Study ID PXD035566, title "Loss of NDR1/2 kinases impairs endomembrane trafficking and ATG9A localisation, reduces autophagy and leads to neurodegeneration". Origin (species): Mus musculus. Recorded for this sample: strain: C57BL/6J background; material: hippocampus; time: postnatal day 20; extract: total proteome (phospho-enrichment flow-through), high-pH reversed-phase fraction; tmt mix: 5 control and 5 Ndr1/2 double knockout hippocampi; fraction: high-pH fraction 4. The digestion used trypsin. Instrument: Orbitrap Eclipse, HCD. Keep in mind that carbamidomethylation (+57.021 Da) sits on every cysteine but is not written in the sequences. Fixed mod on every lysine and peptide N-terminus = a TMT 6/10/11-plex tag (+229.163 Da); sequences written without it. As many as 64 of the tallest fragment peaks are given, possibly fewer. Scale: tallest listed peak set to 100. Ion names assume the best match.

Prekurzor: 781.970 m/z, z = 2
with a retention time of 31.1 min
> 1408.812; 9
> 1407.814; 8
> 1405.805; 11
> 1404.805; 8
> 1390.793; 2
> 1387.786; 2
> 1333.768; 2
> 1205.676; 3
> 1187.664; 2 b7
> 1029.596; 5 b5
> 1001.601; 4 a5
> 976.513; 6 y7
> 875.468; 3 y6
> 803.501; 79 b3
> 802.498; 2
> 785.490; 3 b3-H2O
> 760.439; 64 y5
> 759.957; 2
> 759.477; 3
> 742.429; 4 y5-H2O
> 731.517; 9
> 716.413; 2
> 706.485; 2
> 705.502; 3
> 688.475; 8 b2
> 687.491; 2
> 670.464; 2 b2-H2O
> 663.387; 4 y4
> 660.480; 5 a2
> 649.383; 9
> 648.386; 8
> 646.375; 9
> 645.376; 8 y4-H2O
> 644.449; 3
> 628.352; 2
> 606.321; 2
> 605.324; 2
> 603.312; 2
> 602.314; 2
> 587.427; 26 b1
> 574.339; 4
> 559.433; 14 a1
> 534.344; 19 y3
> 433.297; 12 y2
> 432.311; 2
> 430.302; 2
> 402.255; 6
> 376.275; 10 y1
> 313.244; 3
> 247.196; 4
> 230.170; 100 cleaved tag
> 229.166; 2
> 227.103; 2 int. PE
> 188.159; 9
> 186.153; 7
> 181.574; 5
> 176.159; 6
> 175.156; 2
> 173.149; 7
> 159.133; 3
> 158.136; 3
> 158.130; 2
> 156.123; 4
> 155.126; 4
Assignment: KTDPETGK (confidence 0.99)
PTMs: only the fixed ones | Formula: C60[13C]12H122N13[15N]3O21 | Calculated monoisotopic mass: 1561.9284 Da | Backbone bonds with an ion: 7 of 7 | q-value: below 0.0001 | Protein: Glycerol-3-phosphate dehydrogenase, mitochondrial (Gpd2, Q64521) | Species: Mus musculus | Observed mass: 1561.925 Da